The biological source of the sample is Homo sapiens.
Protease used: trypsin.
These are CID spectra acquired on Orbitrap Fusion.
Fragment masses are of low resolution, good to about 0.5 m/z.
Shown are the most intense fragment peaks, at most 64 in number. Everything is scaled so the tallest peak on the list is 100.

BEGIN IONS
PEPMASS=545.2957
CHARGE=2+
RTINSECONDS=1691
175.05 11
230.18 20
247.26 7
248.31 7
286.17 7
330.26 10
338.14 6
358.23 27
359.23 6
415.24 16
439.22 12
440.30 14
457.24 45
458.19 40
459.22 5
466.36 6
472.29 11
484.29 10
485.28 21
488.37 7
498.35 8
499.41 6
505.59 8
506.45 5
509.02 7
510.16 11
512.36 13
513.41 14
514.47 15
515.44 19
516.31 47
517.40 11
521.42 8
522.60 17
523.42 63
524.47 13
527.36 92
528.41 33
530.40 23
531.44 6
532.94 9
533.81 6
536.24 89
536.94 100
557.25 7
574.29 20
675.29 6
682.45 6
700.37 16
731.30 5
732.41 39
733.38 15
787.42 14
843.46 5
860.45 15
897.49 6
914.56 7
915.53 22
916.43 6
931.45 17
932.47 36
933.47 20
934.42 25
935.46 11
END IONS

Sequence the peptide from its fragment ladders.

The precursor, m/z 545.2957 with charge state 2+, has neutral mass 1088.577 Da.

Reading the y ions from the C-terminus, with water plus a proton (19.018) as the start:
y1 175.05: +156.03 = R
y? 574.29: +399.24 = residues left unassigned
y? 675.29: +101.00 = T
y? 732.41: +57.12 = G
Mass difference, last y ion to MH+: 357.17 = Q with the terminal +229.16

b series, N-terminal residue first, counted from a proton (1.007):
b1 358.23: +357.22 = Q with the terminal +229.16
b2 415.24: +57.01 = G
b3 516.31: +101.07 = T
b5 700.37: +184.06 = possibly A + L/I, or P + S
b6 787.42: +87.05 = S
b7 915.53: +128.11 = Q
Spacing between the final b ion and MH+ minus water: 156.04 = R

These singly charged ions give only part of the sequence: [TMT6plex]-QGT[gap 184.06]SQR.

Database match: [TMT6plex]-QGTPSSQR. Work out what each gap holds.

PS weighs 184.085, for the gap of 184.06.
Total: 1088.578 Da calculated, 1088.577 Da from the precursor.

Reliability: confident, 99%
Peaks accounted for:
y1	175.05
y2-NH3	286.17
a1	330.26
y6++	338.14
b1	358.23
b1 isotope	359.23
b2	415.24
a3	488.37
b3-H2O	498.35
b3	516.31
b3 isotope	517.40
parent-H2O++	536.24
y5-NH3	557.25
y5	574.29
y6	675.29
b5-H2O	682.45
b5	700.37
y7	732.41
y7 isotope	733.38
b6	787.42
b7-H2O	897.49
b7	915.53
b7 isotope	916.43